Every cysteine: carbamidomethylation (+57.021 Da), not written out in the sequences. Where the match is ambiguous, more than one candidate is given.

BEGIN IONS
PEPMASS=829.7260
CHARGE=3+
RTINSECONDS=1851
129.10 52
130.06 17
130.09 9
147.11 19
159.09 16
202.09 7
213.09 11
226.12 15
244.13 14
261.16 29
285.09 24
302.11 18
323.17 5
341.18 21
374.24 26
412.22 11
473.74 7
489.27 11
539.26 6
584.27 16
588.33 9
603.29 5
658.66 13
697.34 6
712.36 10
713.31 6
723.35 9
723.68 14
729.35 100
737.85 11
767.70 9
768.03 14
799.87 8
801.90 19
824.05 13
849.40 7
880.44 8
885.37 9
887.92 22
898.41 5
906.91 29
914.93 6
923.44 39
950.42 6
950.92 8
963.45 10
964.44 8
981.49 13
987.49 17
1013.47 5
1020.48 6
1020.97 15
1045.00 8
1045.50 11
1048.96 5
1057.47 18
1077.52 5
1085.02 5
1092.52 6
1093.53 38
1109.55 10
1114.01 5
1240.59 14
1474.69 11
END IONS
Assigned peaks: 147.11 -> y1; 261.16 -> y2; 374.24 -> y3; 489.27 -> y4; 588.33 -> y5; 880.44 -> y7; 981.49 -> y8; 1109.55 -> y9; 1240.59 -> y10; 1474.69 -> y12; 737.85 -> y12 2+; 801.90 -> y13 2+; 887.92 -> y15 2+; 923.44 -> y16 2+; 987.49 -> y17 2+; 1045.00 -> y18 2+; 1093.53 -> y19 2+; 729.35 -> y19 3+; 767.70 -> y20 3+; 302.11 -> b2; 885.37 -> b8; 1013.47 -> b9; 950.42 -> b16 2+; 1057.47 -> b18 2+; 1114.01 -> b19 2+; 129.10 -> y1-H2O; 130.09 -> y1-NH3; 244.13 -> y2-NH3; 914.93 -> y16-NH3 2+; 1085.02 -> y19-NH3 2+; 1048.96 -> b18-NH3 2+; 824.05 -> precursor-NH3 3+; 213.09 -> int(DP); 341.18 -> int(PDK); 412.22 -> int(PDKA); 584.27 -> int(PDKAGD); 159.09 -> immonium W; 768.03 -> y20 3+ 13C; 950.92 -> b16 2+ 13C; 1045.50 -> y18 2+ 13C
Rank 1: WDPDKAGDKPHMQTYEVDLNK
Probability: 99%
Elemental formula: C109H163N29O36S
Explained intensity: 74%
Bonds covered: 17 of 20
Protein: Succinate dehydrogenase [ubiquinone] iron-sulfur subunit, mitochondrial (SDHB, P21912)
Residues: 47-67
Neutral mass: 2486.156 Da
Residues the ladder does not order: G7-D8, P10-H11, Y15-E16

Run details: Species: Homo sapiens. The sample: material: right atrium biopsy; clinical group: mitral valve regurgitation; fraction: 5. Digestion was done with trypsin. How were the spectra acquired? On Q Exactive, using HCD.